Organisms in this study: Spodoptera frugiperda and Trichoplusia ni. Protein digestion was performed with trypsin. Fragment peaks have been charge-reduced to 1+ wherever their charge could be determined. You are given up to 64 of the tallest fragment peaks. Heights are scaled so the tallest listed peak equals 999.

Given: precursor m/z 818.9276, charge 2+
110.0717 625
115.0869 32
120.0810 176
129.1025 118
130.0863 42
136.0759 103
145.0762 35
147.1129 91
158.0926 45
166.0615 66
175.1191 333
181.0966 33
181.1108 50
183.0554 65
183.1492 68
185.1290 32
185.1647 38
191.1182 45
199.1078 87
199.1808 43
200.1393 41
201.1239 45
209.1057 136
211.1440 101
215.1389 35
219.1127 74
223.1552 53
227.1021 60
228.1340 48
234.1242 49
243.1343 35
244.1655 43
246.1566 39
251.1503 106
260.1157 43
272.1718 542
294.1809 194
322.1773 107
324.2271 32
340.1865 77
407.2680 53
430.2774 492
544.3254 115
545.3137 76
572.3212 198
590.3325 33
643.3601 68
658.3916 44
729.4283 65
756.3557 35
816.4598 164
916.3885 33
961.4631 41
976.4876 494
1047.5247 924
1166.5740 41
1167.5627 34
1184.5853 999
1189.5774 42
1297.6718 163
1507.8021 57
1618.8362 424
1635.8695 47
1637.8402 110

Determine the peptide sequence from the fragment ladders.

The neutral mass of the precursor (m/z 818.9276, 2+) is 1635.841 Da.

With water plus a proton (19.018) as the starting point, the y ladder from the C-terminus reads:
y1 175.1191: +156.1013 = R
y2 246.1566: +71.0375 = A
y4 430.2774: +184.1208 = possibly A + L/I
y6 658.3916: +228.1142 = possibly D + L/I, or E + V
y7 729.4283: +71.0367 = A
y8 816.4598: +87.0315 = S
y9 976.4876: +160.0278 = C(+57.02)
y10 1047.5247: +71.0371 = A
y11 1184.5853: +137.0606 = H
y12 1297.6718: +113.0865 = L/I
y14 1507.8021: +210.1303 = possibly L/I + P
Step from the final y ion to the whole peptide (MH+): 129.05 = E

For the b series, read from the N-terminus and start from a proton (1.007):
b2 227.1021: +226.0948 = possibly E + P
b3 340.1865: +113.0844 = L/I
b5 590.3325: +250.1460 = possibly H + L/I

The complement of y 1507.8021 lies 97.05 from b 227.1021: P

What the steps support is EPLLHAC[Carbamidomethyl]SA<228.1142><184.1208>AR; they leave the rest open. I and L are not distinguished.

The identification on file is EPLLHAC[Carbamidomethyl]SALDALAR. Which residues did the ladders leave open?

Gap 228.1142 -> LD (228.111)
Gap 184.1208 -> AL (184.121)
Whole peptide: calculated 1635.840 Da, measured 1635.841.

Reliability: almost certain, 99%
Ions assigned: 175.1191 [y(1)], 246.1566 [y(2)], 430.2774 [y(4)], 658.3916 [y(6)], 729.4283 [y(7)], 816.4598 [y(8)], 976.4876 [y(9)], 1047.5247 [y(10)], 1184.5853 [y(11)], 1297.6718 [y(12)], 1507.8021 [y(14)], 227.1021 [b(2)], 340.1865 [b(3)], 590.3325 [b(5)], 158.0926 [y(1)-NH3], 1166.5740 [y(11)-H2O], 1167.5627 [y(11)-NH3], 322.1773 [b(3)-H2O], 572.3212 [b(5)-H2O], 643.3601 [b(6)-H2O], 961.4631 [b(9)-H2O], 1189.5774 [b(11)-H2O], 199.1078 [a(2)], 183.1492 [internal PL-CO], 185.1290 [internal AL], 209.1057 [internal HA], 211.1440 [internal PL], 223.1552 [internal LH-CO], 251.1503 [internal LH], 324.2271 [internal PLL], 110.0717 [Imm-H]